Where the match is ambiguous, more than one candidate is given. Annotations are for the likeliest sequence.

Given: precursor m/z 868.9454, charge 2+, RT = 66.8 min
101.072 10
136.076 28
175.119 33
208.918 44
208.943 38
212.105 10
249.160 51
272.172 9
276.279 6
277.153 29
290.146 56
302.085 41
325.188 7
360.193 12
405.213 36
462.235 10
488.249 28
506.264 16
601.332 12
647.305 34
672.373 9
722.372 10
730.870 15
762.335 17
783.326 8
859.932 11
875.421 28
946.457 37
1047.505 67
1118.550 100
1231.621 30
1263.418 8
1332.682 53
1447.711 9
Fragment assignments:
| m/z | ion |
|---|---|
| 175.119 | y1 +R |
| 290.146 | y2 +D |
| 647.305 | y5 +NKD |
| 762.335 | y6 +D |
| 875.421 | y7 +I |
| 946.457 | y8 +A |
| 1047.505 | y9 +T |
| 1118.550 | y10 +A |
| 1231.621 | y11 +L |
| 1332.682 | y12 +T |
| 730.870 | y13++ +Q |
| 277.153 | b2 +YL |
| 405.213 | b3 +Q |
| 506.264 | b4 +T |
| 488.249 | b4-H2O |
| 601.332 | b5-H2O |
| 672.373 | b6-H2O |
| 249.160 | a2 |
| 859.932 | prec-H2O++ |
| 101.072 | immonium Q |
| 136.076 | immonium Y |
Peptide candidates:
1. YLQTLATAIDNKDDR: 99%
Mods: none; Error: +1.2 ppm; Share of listed intensity explained: 77%; Source protein: Exonuclease SbcC (BSQ49_04560, A0A3Q8CBW7); Protein's organism: Liquorilactobacillus hordei; Residues whose order the peaks leave open: Y1-L2, N11-D13

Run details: Experimental condition: organism: Liquorilactobacillus hordei; strain: TMW 1.1822; material: whole culture cells; treatment: none (single culture); time: 10 hour; medium: water kefir medium. The peptides result from digestion with trypsin. MS instrument: Q Exactive HF | fragmentation: HCD.